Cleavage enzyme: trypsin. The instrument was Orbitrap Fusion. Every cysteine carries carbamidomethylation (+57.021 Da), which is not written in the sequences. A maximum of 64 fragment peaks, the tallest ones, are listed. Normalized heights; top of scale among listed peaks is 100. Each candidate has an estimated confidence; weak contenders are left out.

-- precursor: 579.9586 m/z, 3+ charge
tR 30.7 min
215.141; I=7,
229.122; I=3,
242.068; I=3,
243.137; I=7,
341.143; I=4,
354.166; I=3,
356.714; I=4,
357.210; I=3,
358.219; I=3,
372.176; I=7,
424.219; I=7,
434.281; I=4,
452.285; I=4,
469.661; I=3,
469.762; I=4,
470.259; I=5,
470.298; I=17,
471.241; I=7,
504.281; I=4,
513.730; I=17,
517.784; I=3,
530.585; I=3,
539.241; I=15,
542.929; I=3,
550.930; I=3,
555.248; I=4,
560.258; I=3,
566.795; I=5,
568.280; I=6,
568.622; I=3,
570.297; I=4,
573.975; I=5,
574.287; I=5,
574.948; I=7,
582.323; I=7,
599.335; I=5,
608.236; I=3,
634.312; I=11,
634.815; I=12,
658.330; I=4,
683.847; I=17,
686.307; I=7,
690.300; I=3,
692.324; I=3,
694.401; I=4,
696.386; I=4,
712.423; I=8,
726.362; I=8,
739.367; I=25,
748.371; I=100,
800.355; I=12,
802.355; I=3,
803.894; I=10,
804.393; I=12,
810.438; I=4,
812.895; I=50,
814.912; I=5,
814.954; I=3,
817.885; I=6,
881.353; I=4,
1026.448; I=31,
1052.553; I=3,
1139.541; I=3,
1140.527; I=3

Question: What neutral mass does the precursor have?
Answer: From (m/z − 1.00728) × 3 we get 1736.854 Da.

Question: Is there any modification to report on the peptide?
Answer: None to report.

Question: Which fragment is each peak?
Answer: {"215.141": "a2", "243.137": "b2", "341.143": "PEN internal", "354.166": "b3-18", "356.714": "b6^2+", "357.210": "EVK internal", "372.176": "b3", "424.219": "y3", "469.762": "b8^2+", "470.298": "EVKI internal", "471.241": "b4", "513.730": "y8^2+", "517.784": "b9-18^2+", "539.241": "y4", "574.287": "parent-17^3+", "582.323": "b5-17", "599.335": "b5", "634.312": "y10^2+", "634.815": "y10^2+ M+1", "683.847": "y11^2+", "686.307": "y5", "694.401": "b6-18", "712.423": "b6", "739.367": "b12^2+", "748.371": "y12^2+", "800.355": "y6", "803.894": "y13-18^2+", "804.393": "y13-17^2+", "812.895": "y13^2+", "1026.448": "y8", "1052.553": "b9", "1139.541": "y9"}

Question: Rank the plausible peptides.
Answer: LEEVKIPENFDYNK (prob. 99%)

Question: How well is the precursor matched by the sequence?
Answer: Expected m/z 579.9613; deviation -4.7 ppm.

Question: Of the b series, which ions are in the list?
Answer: b2, b3, b4, b5, b6, b8, b9 and b12.

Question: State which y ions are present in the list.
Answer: y3, y4, y5, y6, y8, y9, y10, y11, y12 and y13.